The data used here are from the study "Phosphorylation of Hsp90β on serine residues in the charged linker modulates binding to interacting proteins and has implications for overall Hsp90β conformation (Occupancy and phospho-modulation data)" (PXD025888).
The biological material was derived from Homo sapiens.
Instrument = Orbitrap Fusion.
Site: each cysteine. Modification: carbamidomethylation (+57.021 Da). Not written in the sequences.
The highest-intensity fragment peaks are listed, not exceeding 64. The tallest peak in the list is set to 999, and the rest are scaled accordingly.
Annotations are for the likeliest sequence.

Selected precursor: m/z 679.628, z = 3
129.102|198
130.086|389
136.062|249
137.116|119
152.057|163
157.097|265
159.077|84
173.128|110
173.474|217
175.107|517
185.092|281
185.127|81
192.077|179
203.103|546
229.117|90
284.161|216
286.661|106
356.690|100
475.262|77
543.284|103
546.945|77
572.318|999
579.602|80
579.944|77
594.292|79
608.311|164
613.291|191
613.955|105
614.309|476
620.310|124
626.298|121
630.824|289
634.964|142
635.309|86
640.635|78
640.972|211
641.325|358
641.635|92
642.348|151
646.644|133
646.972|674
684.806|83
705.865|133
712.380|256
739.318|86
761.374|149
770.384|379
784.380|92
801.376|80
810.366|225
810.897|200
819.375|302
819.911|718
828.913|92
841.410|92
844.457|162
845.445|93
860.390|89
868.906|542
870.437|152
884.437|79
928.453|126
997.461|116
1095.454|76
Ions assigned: 475.26 y4, 572.32 y5 +P, 286.66 y5^2, 739.32 y6 +S[Phospho], 810.37 y7 +A, 203.10 b2 +TT, 844.46 b7, 641.33 y6-H3PO4, 712.38 y7-H3PO4, 356.69 y7-H3PO4^2, 841.41 y8-H3PO4, 928.45 y9-H3PO4, 1095.45 y10-H3PO4, 819.38 y14-H3PO4^2, 868.91 y15-H3PO4^2, 185.09 b2-H2O, 284.16 b3-H2O, 175.11 a2, 646.97 p-H3PO4^3, 229.12 int(VE), 543.28 int(EERK)
Best match: TTVEERKS[Phospho]SEAS[Phospho]PTAQR
Assignment confidence: 90%
Next best: TTVEERKSS[Phospho]EAS[Phospho]PTAQR (prob. 5%)
These differ only in where the modification sits.
Mods: phosphorylation on S8 and phosphorylation on S12
Molecular formula: C75H131N25O37P2
Protein match: BRCA1-associated protein (BRAP, Q7Z569)
Residues: 86-102
Measured neutral mass: 2035.862 Da
Order not fixed by the main ion series: V3-K7, S8-E10, T14-R17